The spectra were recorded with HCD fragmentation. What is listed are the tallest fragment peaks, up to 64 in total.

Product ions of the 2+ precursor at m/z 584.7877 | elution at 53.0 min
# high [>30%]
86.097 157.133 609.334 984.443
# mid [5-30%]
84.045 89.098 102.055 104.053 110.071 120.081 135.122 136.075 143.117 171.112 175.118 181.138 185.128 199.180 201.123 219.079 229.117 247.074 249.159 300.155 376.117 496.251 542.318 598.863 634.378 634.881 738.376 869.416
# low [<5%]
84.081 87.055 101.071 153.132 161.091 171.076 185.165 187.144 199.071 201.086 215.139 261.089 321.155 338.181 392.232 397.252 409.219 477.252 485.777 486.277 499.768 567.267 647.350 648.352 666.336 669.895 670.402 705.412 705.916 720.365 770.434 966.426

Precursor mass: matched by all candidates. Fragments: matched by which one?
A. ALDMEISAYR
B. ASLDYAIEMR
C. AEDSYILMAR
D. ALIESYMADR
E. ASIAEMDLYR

Final answer: A, ALDMEISAYR.

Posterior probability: 99%
Explained peaks: 84.045 imm. E-H2O, 86.097 imm. L/I, 102.055 imm. E, 104.053 imm. M, 136.075 imm. Y, 157.133 a2, 175.118 y1, 185.128 b2, 201.123 int. IS, 219.079 int. DM-CO, 229.117 int. LD, 247.074 int. DM, 261.089 int. ME, 300.155 b3, 321.155 y2-NH3, 338.181 y2, 376.117 int. DME, 409.219 y3, 496.251 y4, 609.334 y5, 720.365 y6-H2O, 738.376 y6, 869.416 y7, 966.426 y8-H2O, 984.443 y8